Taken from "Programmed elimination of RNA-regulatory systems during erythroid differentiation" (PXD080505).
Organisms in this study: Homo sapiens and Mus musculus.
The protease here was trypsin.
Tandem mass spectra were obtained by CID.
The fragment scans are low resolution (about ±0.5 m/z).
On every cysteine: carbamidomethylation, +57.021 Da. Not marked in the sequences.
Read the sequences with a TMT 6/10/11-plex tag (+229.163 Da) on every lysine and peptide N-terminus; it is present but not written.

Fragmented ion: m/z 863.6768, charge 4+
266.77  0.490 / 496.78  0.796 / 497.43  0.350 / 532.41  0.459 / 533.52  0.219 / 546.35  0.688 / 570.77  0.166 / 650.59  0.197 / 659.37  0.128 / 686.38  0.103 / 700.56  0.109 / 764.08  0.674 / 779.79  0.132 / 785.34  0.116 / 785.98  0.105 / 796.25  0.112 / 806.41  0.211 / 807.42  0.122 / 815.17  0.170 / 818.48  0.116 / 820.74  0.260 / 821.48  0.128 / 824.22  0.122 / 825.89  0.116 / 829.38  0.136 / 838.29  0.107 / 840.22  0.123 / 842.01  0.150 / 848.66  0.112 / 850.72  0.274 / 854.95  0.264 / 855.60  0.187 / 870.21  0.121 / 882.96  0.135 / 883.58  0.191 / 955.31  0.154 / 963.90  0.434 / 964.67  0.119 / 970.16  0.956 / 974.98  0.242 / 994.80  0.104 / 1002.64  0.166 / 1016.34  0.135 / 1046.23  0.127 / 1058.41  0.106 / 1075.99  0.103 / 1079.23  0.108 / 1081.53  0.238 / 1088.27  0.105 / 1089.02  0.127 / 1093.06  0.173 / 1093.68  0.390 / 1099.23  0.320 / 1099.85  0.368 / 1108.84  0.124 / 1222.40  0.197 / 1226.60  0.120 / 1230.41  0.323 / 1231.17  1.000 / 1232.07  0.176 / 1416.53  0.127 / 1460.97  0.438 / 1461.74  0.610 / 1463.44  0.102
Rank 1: SNDLFPVHHLDNNEFCPGDFVVDKR plus a sodium ion in place of a proton (+21.982 Da), site not determined
Match confidence: fairly high, 90%
Precursor neutral mass: 3450.678 Da
Assignments: 532.41 [y2] | 266.77 [y2^2] | 496.78 [y6^2] | 963.90 [y14^2] | 850.72 [y19^3] | 882.96 [y20^3] | 1046.23 [y24^3] | 546.35 [b3] | 659.37 [b4] | 806.41 [b5] | 1002.64 [b7] | 764.08 [b11^2] | 1016.34 [b15^2] | 1230.41 [b19^2] | 1460.97 [b23^2] | 1093.68 [b24^3] | 820.74 [b12^2 or b19^3] | 533.52 [y2 isotope] | 807.42 [b5 isotope]